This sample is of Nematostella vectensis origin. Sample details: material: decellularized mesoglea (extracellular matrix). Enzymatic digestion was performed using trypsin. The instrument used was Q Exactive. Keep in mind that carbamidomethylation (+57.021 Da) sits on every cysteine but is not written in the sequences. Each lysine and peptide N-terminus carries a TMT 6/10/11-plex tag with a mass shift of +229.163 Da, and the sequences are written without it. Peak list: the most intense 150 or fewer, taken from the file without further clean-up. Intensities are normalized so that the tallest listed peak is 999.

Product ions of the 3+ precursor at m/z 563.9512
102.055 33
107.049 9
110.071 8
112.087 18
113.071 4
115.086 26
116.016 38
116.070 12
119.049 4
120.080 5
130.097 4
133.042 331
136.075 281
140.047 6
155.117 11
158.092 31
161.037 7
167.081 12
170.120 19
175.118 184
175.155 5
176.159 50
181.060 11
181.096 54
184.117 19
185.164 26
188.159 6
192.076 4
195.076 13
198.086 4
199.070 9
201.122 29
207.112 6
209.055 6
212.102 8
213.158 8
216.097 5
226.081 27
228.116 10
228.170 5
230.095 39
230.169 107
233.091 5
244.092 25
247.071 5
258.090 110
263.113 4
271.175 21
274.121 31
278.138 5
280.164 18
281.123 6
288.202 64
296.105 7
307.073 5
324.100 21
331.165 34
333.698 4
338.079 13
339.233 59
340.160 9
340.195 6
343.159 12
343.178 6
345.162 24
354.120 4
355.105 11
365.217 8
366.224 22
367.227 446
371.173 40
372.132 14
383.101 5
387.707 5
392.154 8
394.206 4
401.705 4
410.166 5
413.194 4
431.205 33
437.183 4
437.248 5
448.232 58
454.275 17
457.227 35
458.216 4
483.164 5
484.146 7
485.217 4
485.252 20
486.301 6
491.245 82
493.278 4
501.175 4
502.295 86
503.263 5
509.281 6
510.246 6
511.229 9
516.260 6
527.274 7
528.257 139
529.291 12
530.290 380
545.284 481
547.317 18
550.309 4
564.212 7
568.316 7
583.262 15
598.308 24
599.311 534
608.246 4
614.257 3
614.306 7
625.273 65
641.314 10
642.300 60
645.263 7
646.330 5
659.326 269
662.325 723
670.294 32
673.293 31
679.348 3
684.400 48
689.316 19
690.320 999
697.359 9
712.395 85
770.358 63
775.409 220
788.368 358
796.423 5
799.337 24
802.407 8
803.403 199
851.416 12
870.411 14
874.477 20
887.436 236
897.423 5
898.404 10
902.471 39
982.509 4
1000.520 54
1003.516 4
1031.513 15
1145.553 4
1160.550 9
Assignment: HYCIVENPCLR
Assignment confidence: secure
Not ruled out: none close
Calculated mass: 1688.8330 Da | Mass error: -0.7 ppm | Share of listed intensity explained: 78% | Bond coverage: 10 of 10 | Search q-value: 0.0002 | From protein: Major vault protein (NEMVEDRAFT_v1g190506, A7SJL4) | Protein positions: 61-71 | Taxon: Nematostella vectensis | Observed mass: 1688.832 Da | Order not fixed by the main ion series: none
Interpreted peaks: y1 = 175.12 | y2 = 288.20 | y3 = 448.23 | y4 = 545.28 | y5 = 659.33 | y6 = 788.37 | y7 = 887.44 | y8 = 1000.52 | y9 = 1160.55 | b1 = 367.23 | b1++ = 184.12 | b2 = 530.29 | b3 = 690.32 | b4 = 803.40 | b5 = 902.47 | b6 = 1031.51 | b6++ = 516.26 | b7 = 1145.55 | y1-NH3 = 158.09 | y2-NH3 = 271.18 | y3-NH3 = 431.21 | y4-H2O = 527.27 | y4-NH3 = 528.26 | y5-NH3 = 642.30 | y6-H2O = 770.36 | y7-NH3 = 870.41 | y8-H2O = 982.51 | a1 = 339.23 | a2 = 502.30 | a3 = 662.33 | a4 = 775.41 | a5 = 874.48 | a6 = 1003.52 | int(IV-CO) = 185.16 | int(NP) = 212.10 | int(IV) = 213.16 | int(EN-CO) = 216.10 | int(EN-H2O) = 226.08 | int(PC-CO) = 230.10 | int(EN) = 244.09 | int(PC) = 258.09 | int(CI) = 274.12 | int(YC-CO) = 296.11 | int(YC) = 324.10 | int(VEN) = 343.16 | int(PCL) = 371.17 | int(NPC) = 372.13 | int(YCI) = 437.18 | int(NPCL) = 485.22 | int(ENPC) = 501.18 | E immonium = 102.06 | H immonium = 110.07 | R-NH3 immonium = 112.09 | C(cam) immonium = 133.04 | Y immonium = 136.08 | tag ion = 230.17